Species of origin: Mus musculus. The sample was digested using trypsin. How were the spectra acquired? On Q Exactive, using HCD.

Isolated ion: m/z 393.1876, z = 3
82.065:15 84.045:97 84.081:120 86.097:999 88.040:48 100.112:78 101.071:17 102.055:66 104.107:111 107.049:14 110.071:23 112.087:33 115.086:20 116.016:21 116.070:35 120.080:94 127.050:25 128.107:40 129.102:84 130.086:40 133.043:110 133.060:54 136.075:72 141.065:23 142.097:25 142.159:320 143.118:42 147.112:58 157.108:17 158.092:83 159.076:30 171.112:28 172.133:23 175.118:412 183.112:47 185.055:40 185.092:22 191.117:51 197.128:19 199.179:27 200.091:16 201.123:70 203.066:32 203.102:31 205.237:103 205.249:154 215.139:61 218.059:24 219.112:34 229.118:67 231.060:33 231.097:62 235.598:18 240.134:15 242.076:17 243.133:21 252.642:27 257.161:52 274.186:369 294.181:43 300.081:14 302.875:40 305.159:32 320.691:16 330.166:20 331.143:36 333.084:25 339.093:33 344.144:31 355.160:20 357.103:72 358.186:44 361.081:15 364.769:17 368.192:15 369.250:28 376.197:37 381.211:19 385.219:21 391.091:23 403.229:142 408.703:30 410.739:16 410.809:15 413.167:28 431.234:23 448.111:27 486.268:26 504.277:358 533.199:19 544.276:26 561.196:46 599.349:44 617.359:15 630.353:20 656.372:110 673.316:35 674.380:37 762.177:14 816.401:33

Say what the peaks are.
175.118 y_1 +R, 274.186 y_2 +V, 403.229 y_3 +E, 504.277 y_4 +T, 252.642 y_4^2, 617.359 y_5 +L, 674.380 y_6 +G, 229.118 b_2 +LD, 344.144 b_3 +D, 561.196 b_5 +C[+57.0215]G, 157.108 y_1-18, 158.092 y_1-17, 257.161 y_2-17, 385.219 y_3-18, 486.268 y_4-18, 599.349 y_5-18, 656.372 y_6-18, 816.401 y_7-18, 408.703 y_7-18^2, 201.123 a_2, 533.199 a_5, 143.118 GL-28 internal, 171.112 GL internal, 197.128 LT-18 internal, 203.066 DD-28 internal, 203.102 TE-28 internal, 215.139 LT internal, 218.059 C[+57.0215]G internal, 231.060 DD internal, 231.097 TE internal, 330.166 TEV internal, 331.143 C[+57.0215]GL internal, 333.084 DC[+57.0215]G internal, 391.091 DDC[+57.0215] internal, 448.111 DDC[+57.0215]G internal, 84.045 E-18 immonium, 86.097 L/I immonium, 88.040 D immonium, 102.055 E immonium, 112.087 R-17 immonium, 133.043 C(cam) immonium

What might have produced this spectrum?
LDDC[+57.0215]GLTEVR (prob. 99%)

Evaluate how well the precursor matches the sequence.
By calculation the m/z is 393.1888, which means an error of -3.0 ppm.